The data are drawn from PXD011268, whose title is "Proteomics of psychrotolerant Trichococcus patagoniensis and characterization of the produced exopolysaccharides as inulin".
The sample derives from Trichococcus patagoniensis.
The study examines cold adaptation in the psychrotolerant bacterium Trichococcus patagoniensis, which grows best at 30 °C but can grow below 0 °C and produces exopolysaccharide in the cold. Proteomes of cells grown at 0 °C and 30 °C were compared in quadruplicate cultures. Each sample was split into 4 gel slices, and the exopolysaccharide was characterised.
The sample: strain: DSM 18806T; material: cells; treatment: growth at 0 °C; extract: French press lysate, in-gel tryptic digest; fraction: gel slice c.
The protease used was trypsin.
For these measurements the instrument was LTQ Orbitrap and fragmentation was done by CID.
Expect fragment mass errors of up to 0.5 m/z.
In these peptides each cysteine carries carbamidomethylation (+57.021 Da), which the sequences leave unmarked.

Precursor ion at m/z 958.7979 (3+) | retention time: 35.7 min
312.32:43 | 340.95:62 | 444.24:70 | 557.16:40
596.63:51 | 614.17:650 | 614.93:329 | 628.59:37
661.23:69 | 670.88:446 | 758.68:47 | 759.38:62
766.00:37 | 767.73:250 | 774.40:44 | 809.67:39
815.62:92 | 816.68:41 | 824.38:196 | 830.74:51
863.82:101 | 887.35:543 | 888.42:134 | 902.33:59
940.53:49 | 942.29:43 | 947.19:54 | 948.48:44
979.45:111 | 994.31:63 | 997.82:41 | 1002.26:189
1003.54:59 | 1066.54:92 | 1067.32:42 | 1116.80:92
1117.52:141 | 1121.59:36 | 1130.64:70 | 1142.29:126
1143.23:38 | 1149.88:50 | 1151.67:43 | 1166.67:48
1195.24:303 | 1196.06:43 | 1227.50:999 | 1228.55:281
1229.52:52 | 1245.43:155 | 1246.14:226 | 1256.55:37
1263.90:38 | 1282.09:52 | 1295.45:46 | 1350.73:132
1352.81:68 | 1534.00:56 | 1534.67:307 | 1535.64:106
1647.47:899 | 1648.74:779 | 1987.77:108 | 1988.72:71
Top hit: GLDVTGVTHVYNYDIPQDPESYVHR - 99%
Precursor mass error: +3.4 ppm | Organism: Trichococcus patagoniensis | Residues whose order the peaks leave open: G1-L2, D3-V4, Y11-N12, Y13-D14, P19-E20, S21-V23
Marked peaks: 1227.50 y10, 1647.47 b15, 614.17 y10(2+) or a7, 887.35 y7, 670.88 y11(2+), 1534.67 b14, 1195.24 y20(2+), 1228.55 y10 iso1, 767.73 b14(2+), 824.38 b15(2+), 1002.26 y8, 1245.43 y21(2+), 888.42 y7 iso1, 1350.73 b24(2+), 1142.29 b11 or b21-18(2+), 979.45 b10, 1987.77 b18, 1535.64 b14 iso1, 863.82 y22(3+) or b16-18(2+), 1116.80 y18(2+), 815.62 b15-18(2+), 1066.54 y17(2+), 1988.72 b18 iso1, 1130.64 y9, 444.24 y7(2+), 661.23 y5, 1352.81 y23(2+), 994.31 b18(2+), 1282.09 b23(2+), 830.74 y21(3+), 1166.67 y19(2+), 948.48 y15(2+), 997.82 y16(2+), 557.16 y4-17, 809.67 y13(2+), 1256.55 b12, 628.59 b12(2+)